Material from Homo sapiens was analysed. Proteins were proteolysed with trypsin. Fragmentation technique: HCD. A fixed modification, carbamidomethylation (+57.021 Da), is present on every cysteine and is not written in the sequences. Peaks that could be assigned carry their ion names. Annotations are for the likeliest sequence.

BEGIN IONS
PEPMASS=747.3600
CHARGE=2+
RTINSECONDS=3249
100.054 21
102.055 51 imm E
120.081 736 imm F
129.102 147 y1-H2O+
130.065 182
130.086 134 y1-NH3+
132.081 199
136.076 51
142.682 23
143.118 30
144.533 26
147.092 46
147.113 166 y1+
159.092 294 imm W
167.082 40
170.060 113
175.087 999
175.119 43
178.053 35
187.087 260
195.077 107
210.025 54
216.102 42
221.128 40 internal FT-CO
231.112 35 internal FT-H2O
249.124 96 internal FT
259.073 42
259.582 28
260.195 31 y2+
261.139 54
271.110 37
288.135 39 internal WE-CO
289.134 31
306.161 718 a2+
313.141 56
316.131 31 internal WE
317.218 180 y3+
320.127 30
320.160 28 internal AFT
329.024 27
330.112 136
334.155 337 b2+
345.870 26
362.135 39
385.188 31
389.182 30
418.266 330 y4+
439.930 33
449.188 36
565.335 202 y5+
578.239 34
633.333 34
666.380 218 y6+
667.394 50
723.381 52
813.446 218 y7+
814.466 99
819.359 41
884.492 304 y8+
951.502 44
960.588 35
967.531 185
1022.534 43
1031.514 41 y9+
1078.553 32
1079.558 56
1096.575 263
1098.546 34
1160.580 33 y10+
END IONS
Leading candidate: FWEM(+15.99)AFTFTGLK
Est. probability: 0.99
Monoisotopic mass: 1492.7061 Da
Precursor mass error: -0.4 ppm
Intensity explained: 53%
Backbone bonds with an ion: 10 of 11
Protein: Cilia- and flagella-associated protein 44 (CFAP44, Q96MT7)
Organism: Homo sapiens
Residues whose order the peaks leave open: F1-W2